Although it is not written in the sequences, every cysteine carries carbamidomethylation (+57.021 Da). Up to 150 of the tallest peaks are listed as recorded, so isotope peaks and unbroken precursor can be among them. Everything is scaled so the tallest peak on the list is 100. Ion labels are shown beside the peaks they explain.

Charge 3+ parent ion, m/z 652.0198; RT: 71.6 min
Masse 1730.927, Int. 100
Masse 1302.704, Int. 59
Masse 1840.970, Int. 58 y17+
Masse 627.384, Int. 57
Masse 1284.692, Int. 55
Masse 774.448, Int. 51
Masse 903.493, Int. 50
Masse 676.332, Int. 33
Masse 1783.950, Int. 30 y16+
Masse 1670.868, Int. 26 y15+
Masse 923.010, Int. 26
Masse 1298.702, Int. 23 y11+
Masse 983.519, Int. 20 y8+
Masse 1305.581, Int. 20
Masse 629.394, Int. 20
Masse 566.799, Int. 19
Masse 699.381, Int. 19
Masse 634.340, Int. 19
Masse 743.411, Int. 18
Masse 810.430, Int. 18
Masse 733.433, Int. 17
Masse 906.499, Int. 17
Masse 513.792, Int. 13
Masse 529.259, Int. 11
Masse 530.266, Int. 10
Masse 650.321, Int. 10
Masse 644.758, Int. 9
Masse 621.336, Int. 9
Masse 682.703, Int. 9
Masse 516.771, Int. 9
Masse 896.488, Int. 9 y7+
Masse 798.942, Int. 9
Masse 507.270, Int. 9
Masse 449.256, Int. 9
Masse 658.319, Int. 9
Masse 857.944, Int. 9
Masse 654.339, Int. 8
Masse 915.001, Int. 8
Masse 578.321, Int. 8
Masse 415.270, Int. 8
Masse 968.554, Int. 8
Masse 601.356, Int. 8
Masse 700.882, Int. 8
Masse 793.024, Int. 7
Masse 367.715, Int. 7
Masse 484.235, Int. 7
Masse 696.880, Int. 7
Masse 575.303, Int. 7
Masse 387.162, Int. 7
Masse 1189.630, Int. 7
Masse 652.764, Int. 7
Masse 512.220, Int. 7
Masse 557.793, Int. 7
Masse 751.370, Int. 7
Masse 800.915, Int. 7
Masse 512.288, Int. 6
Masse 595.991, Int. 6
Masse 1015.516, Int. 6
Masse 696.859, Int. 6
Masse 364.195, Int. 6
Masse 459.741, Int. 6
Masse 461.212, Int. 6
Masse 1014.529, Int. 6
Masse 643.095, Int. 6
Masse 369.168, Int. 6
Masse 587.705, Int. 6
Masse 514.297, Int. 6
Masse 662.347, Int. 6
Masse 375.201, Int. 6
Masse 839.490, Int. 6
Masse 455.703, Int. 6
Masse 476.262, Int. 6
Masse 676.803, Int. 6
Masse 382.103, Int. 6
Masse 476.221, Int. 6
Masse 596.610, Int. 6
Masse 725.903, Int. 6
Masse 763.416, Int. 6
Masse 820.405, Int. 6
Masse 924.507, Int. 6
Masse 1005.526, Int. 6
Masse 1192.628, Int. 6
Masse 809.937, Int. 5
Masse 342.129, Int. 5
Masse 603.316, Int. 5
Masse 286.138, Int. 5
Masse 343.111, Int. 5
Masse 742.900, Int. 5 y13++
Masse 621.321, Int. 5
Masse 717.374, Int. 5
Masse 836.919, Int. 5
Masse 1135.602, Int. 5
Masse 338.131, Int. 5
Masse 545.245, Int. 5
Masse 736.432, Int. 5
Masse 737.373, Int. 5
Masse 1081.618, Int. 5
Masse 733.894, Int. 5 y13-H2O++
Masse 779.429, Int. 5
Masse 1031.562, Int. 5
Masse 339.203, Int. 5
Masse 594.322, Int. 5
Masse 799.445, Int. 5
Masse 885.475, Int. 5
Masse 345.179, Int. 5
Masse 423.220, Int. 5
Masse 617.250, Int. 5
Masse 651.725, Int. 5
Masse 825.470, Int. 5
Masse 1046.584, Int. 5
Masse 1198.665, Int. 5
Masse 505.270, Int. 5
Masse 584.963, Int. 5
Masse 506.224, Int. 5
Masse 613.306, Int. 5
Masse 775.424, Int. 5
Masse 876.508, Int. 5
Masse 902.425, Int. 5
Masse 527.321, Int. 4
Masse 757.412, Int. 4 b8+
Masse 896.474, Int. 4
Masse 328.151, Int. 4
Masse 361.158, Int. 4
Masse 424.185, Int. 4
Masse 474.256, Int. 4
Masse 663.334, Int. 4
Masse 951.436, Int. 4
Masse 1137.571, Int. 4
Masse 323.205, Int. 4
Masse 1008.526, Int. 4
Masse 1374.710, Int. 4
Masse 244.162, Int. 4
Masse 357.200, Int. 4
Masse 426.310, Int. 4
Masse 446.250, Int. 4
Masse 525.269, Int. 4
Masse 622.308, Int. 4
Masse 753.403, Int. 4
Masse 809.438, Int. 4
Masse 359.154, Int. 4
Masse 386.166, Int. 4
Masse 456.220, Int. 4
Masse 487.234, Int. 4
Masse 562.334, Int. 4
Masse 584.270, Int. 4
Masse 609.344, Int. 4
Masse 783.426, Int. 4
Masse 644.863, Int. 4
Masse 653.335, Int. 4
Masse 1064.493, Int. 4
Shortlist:
#1 LGIDASVTTLSYPDKVFK [near certain, 99%]
Monoisotopic mass: 1953.0459 Da
Explained intensity: 12%
Cleavages seen: 8 of 17
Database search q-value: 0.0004
Protein match: Membrane fusion protein, cobalt-zinc-cadmium efflux system (SAMN05444388_1217, A0A1M5VXF2)
Location: 229-246
Organism: Flavobacterium johnsoniae
Precursor neutral mass: 1953.038 Da
Residues whose order the peaks leave open: D4-A5, S6-V7, T9-L10, Y12-K18
Looks chimeric with: LGTQEFPEILR (2+, m/z 651.85): b5+ 529.259, y5+ 627.384, b6+ 676.332, y6+ 774.448, b8+ 902.425, y7+ 903.493, b9+ 1015.516, y10+ 1189.630

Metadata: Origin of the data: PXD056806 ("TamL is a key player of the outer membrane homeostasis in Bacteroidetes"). Taxonomy: Flavobacterium johnsoniae. Conditions of this sample: medium: CYE medium. Enzyme used for proteolysis: trypsin. Spectra were acquired on timsTOF Pro.